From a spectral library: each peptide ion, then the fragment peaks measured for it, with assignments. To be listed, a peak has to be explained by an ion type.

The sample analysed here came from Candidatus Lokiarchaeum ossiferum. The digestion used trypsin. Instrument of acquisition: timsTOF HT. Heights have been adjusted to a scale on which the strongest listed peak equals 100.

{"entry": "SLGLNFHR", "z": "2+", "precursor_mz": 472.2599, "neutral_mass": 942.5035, "mz_values": [258.14,372.20,428.74,459.25,463.26,573.29,686.37,726.37,743.39,856.48], "intensity_values": [6,4,8,11,3,27,18,13,100,3], "label": ["b3","y6^2","y7^2","y3","precursor-H2O^2","y4","y5","y6-NH3","y6","y7"]}
Confidence: almost certain